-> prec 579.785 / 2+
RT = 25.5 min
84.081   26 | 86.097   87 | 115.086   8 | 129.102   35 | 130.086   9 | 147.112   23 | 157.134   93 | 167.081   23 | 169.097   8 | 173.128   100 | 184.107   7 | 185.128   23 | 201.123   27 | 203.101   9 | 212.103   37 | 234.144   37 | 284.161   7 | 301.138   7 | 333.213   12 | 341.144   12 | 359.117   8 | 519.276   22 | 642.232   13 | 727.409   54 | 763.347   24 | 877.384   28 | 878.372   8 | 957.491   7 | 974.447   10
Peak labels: {"84.081": "Imm-K-NH3", "86.097": "Imm-L/I", "129.102": "y1-H2O", "130.086": "y1-NH3", "147.112": "y1", "157.134": "a2", "184.107": "int. PN-CO", "185.128": "b2", "212.103": "int. PN", "234.144": "y2", "333.213": "y3", "341.144": "int. PNE", "359.117": "int. NED", "519.276": "y5", "642.232": "int. PNEDAD", "763.347": "y7", "877.384": "y8", "974.447": "y9"}
Best hit: ALPNEDADVSK
Assignment confidence: near certain, 99%
Other possibilities: none
Monoisotopic mass: 1157.5564 Da
Share of listed intensity explained: 66%
Neutral mass: 1157.555 Da
Order taken from the database: A1-L2, E5-D6, A7-D8

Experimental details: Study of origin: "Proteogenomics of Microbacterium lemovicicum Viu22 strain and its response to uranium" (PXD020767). The analysed material came from Microbacterium sp. LEw-1055. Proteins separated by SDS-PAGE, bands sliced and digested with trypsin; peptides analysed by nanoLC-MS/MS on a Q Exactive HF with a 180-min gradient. Sample conditions: strain: Viu22. Protease for the digest: trypsin. The mass spectrometer used for acquisition was Q Exactive HF.